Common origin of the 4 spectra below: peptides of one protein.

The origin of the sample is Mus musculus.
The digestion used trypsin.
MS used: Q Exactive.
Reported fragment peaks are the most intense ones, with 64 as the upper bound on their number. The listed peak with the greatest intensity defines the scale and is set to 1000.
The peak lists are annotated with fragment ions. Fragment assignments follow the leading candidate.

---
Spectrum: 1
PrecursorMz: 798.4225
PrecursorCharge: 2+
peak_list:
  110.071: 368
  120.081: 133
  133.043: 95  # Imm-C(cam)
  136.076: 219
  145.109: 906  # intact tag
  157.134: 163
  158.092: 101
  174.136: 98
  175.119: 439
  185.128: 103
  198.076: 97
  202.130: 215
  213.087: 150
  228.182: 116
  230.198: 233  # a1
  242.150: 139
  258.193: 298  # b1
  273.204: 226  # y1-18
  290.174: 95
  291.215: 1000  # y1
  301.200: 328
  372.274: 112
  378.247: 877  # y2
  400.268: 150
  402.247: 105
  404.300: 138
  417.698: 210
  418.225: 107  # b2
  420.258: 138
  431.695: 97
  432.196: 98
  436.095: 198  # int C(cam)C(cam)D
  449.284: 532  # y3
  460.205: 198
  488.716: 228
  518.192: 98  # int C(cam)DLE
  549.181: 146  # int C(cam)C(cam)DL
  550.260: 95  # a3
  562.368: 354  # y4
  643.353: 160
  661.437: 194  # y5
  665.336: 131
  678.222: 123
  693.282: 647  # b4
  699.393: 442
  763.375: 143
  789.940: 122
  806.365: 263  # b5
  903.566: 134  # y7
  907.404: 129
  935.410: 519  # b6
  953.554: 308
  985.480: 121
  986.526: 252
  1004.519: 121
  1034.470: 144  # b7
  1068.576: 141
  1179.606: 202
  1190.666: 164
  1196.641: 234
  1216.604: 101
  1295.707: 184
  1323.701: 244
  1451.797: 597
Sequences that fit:
- (itraq4)-IC(cam)C(cam)DLEVLASK(itraq4): very high

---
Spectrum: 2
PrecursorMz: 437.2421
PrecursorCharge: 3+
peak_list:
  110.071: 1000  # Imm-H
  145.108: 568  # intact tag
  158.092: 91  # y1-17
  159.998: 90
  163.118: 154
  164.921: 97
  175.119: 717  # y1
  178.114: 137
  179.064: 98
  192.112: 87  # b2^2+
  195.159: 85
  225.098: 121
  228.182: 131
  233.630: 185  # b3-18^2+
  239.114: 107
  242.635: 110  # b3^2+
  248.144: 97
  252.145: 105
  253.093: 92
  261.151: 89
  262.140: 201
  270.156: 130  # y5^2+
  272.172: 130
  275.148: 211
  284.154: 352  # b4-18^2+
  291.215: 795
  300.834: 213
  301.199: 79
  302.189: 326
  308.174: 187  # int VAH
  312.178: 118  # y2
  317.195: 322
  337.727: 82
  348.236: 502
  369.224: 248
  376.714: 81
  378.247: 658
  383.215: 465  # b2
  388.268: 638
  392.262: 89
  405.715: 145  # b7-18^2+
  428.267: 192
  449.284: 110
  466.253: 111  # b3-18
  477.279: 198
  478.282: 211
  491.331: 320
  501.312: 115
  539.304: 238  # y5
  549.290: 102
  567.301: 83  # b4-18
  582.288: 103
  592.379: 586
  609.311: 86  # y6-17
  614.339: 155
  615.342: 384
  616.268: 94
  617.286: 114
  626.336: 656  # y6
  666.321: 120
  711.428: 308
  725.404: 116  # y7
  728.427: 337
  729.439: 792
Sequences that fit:
- (itraq4)-THTTVSGVAHR: very high

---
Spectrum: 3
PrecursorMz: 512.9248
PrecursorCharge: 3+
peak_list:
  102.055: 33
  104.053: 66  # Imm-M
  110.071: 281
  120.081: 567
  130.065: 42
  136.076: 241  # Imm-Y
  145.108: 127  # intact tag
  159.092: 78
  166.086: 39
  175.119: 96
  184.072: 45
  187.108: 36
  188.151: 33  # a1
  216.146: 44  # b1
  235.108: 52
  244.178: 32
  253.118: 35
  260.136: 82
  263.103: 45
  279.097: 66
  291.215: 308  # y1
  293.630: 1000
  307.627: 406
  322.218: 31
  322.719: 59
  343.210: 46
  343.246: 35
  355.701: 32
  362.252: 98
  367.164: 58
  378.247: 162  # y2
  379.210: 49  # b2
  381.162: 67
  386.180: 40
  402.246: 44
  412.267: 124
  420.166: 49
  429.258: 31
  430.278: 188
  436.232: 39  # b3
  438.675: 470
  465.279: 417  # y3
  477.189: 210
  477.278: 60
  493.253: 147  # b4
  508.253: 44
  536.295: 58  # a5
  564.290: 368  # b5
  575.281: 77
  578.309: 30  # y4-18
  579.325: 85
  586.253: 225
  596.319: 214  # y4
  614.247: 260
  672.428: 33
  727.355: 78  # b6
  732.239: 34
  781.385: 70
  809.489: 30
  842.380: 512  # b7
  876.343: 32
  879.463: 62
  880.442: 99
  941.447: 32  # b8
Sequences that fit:
- (itraq4)-AYGGAYDVMSSK(itraq4): very high

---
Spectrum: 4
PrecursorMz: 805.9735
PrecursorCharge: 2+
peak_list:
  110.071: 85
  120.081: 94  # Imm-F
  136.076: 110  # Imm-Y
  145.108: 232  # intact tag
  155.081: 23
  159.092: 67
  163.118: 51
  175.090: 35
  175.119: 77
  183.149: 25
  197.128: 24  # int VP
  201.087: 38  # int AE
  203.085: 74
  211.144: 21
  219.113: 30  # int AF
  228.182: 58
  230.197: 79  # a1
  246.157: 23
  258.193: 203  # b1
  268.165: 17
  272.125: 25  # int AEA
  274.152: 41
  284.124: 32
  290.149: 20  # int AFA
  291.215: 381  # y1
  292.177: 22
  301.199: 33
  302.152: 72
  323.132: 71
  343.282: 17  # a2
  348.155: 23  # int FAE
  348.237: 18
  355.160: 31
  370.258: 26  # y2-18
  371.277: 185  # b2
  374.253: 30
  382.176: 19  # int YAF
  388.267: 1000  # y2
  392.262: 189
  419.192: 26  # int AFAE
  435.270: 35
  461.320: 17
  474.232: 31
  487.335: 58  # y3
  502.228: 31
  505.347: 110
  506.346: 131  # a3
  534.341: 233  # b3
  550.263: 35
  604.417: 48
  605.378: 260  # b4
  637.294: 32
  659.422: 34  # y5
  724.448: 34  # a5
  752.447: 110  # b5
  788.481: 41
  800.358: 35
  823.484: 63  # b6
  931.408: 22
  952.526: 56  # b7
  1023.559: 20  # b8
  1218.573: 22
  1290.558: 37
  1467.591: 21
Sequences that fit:
- (itraq4)-LLYAFAEATVPK(itraq4): very high

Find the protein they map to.
Propionyl-CoA carboxylase beta chain, mitochondrial (Pccb, Q99MN9).

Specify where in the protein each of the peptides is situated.
THTTVSGVAHR (251-261), LLYAFAEATVPK (417-428), AYGGAYDVMSSK (436-447), ICCDLEVLASK (517-527).

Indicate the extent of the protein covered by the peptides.
46 of 541 amino acid residues (9%).